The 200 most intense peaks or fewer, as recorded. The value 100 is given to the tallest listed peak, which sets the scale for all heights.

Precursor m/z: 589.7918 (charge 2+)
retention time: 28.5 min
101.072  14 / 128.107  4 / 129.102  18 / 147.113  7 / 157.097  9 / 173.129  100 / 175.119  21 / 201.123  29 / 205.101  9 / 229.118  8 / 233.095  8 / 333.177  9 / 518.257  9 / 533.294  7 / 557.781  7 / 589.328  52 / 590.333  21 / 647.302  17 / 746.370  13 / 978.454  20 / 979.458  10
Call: TVTMVEGQGEK (confidence 99%)
Calculated mass: 1177.5649 Da; Precursor error: +3.5 ppm; Share of listed intensity explained: 69%; Protein: Complement factor properdin (CFP, F6SP74); Location: 416-426; Species: Equus caballus
Identified fragments: 147.11 is y(1) +K; 333.18 is y(3) +GE; 518.26 is y(5) +GQ; 647.30 is y(6) +E; 746.37 is y(7) +V; 978.45 is y(9) +TM; 201.12 is b(2) +TV; 129.10 is y(1)-H2O; 173.13 is a(2); 205.10 is int TM-CO; 229.12 is int VE; 233.10 is int TM; 101.07 is Q immonium; 979.46 is y(9) 13C

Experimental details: Sample from Equus caballus. Experimental condition: material: synovial fluid; extract: ProteoMiner depleted. Protein cleavage by trypsin. Note that the instrument was Q Exactive.